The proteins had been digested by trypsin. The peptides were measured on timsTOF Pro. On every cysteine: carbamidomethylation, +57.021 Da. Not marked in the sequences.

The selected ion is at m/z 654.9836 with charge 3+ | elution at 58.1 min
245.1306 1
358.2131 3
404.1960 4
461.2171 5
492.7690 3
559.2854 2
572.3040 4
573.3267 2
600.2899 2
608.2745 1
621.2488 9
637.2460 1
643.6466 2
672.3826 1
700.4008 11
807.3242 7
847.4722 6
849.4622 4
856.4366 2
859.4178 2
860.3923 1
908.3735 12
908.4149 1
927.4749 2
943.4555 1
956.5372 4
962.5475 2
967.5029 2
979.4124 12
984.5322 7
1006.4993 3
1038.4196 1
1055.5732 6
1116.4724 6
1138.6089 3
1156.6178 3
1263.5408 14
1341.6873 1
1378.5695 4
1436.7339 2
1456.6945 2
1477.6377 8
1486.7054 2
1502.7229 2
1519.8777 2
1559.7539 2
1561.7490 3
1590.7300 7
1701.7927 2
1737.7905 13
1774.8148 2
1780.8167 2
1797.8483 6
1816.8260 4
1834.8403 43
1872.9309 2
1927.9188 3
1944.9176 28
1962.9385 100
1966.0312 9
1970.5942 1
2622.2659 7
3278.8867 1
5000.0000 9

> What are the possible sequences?
KPFIVDFHATWCGPCK [99%]

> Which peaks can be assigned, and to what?
internal PF = 245.13, internal PFI = 358.21, y3 = 404.20, y4 = 461.22, b8^2+ = 492.77, internal PFIVD = 572.30, y5 = 621.25, b6 = 700.40, y6 = 807.32, b7 = 847.47, y14-18^2+ = 860.39, y7 = 908.37, a8 = 956.54, b8-17 = 967.50, y8 = 979.41, b8 = 984.53, b9 = 1055.57, y9 = 1116.47, b10-18 = 1138.61, b10 = 1156.62, y10 = 1263.54, y11 = 1378.57, y12 = 1477.64, b12 = 1502.72, b13 = 1559.75, y13 = 1590.73, y14 = 1737.79, b15 = 1816.83, y15 = 1834.84, precursor = 1962.94

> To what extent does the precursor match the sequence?
The calculated m/z comes out at 654.9833, for an error of +0.5 ppm.

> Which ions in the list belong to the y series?
y3, y4, y5, y6, y7, y8, y9, y10, y11, y12, y13, y14 and y15.

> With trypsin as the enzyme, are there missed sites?
Missed sites: 0.

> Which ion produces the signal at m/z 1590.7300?
Ion: y13. m/z: 1590.7300. Corresponds to the last 13 residues (IVDFHATWCGPCK), charge 1+.